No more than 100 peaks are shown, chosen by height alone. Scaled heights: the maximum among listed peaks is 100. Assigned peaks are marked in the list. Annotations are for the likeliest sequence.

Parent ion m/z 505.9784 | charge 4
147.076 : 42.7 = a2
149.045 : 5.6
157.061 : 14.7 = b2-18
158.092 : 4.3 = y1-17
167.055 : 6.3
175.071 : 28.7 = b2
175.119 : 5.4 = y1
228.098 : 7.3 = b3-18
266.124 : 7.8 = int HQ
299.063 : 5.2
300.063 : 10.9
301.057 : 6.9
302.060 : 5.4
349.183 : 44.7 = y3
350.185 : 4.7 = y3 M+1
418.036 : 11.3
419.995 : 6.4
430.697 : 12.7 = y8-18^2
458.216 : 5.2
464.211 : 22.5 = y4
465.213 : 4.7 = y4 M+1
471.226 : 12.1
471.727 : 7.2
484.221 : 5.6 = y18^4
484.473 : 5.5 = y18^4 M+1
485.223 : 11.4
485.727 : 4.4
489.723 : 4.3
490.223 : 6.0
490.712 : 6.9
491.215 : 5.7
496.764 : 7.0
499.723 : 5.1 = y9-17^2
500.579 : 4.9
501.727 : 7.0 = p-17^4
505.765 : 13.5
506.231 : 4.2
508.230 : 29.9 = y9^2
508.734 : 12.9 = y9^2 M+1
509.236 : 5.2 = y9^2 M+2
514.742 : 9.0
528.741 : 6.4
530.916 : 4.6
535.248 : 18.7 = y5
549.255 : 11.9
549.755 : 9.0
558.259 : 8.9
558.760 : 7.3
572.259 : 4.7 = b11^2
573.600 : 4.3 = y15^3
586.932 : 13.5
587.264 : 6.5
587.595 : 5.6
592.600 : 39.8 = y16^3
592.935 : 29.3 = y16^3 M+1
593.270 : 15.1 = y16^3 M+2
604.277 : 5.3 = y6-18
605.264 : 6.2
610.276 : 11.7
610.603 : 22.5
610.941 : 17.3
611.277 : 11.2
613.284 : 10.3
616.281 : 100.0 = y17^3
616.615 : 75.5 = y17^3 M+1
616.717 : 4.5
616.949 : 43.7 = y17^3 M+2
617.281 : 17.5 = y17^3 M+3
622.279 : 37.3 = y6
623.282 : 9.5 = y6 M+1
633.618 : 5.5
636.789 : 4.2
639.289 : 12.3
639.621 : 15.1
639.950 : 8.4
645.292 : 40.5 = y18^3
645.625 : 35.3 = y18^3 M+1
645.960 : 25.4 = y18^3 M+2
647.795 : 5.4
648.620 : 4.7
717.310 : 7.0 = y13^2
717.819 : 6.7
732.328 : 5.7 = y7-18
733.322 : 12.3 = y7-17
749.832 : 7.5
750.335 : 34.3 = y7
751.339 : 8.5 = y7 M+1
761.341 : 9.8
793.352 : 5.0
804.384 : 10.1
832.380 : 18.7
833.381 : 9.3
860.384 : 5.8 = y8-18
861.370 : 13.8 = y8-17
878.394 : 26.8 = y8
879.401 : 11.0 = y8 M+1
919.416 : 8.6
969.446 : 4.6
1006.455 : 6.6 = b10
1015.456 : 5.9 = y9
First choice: SSAGERHGSHHQQSADSSR 99%
Chemical formula: C77H121N33O32
Error: -0.5 ppm
Bonds covered: 13 of 18
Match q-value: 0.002
Neutral mass: 2019.884 Da
Order not fixed by the main ion series: E5-R6, H7-H10

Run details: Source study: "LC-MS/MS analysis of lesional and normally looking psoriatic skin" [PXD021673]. Sample: Homo sapiens. Conditions of this sample: material: healthy skin; clinical group: healthy volunteer. enzyme=trypsin. MS/MS on Q Exactive, fragmentation by HCD.